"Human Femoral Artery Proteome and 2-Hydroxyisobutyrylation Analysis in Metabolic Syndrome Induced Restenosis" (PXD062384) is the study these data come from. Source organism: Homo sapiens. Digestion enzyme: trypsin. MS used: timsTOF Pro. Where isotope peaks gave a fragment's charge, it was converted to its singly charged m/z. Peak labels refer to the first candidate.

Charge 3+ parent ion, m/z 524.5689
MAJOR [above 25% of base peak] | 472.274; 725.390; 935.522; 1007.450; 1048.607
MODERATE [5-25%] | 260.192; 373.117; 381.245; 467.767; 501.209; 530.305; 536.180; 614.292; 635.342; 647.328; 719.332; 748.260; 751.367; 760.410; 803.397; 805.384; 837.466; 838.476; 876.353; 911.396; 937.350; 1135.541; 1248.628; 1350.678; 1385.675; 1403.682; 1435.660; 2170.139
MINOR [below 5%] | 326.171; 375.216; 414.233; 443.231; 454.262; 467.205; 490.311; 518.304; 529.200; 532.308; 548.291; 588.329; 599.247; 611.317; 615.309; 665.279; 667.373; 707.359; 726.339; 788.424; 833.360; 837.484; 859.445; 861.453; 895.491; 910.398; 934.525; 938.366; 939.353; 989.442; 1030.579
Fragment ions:
260.192 → y2 +IK
375.216 → y3 +D
472.274 → y4 +P
635.342 → y5 +Y
910.398 → y7 +C[+57.0215]D
1007.450 → y8 +P
1135.541 → y9 +K
1248.628 → y10 +L
937.350 → b7
599.247 → b9(2+) +YP
454.262 → y4-H2O
989.442 → y8-H2O
326.171 → int(PDI)
373.117 → int(PC[+57.0215]D)
501.209 → int(KPC[+57.0215]D)
536.180 → int(PC[+57.0215]DY)
748.260 → int(PC[+57.0215]DYPD)
911.396 → y7 M+1
Leading candidate: C[+119.0041]TLKPC[+57.0215]DYPDIK
Match confidence: 0.85
PTMs: cysteinylation on C1 and carbamidomethylation on C6
Precursor mass error: +1.2 ppm
Share of listed intensity explained: 35%
Bonds covered: 8 of 11
Protein match: Complement factor H (CFH, P08603)
Position in protein: 320-331
Neutral mass: 1570.685 Da
Stretches of unproven order: C1-T2, C6-D7, I11-K12